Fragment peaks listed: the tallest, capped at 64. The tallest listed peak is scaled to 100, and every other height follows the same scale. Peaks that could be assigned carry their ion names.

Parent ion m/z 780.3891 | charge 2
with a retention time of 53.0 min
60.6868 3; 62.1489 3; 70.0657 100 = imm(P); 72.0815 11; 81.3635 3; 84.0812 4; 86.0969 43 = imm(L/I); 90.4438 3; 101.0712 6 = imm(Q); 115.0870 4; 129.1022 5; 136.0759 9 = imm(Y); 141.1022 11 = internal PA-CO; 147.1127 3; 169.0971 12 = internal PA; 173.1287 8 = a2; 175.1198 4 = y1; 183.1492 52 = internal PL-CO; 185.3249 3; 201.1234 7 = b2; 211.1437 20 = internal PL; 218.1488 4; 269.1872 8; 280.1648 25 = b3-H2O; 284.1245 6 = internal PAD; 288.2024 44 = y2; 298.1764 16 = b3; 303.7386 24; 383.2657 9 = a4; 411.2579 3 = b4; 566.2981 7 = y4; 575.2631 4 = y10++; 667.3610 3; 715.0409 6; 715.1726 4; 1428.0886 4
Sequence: LSPLPADQGDYDLR
Conf.: 90%
Alternative assignments: none close
Calculated mass: 1558.7627 Da; Matched intensity: 80%; Bond coverage: 6 of 13; Neutral mass: 1558.764 Da

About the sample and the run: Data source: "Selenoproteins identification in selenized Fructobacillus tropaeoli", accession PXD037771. The biological source of the sample is Fructobacillus tropaeoli. Recorded for this sample: strain: CRL 2034; material: cell-free extract; medium: MRSf; time: 24 h growth; extract: size-exclusion chromatography selenium peak fraction, trypsin digest. Digest: trypsin. Fragmentation: HCD; instrument: Q Exactive HF.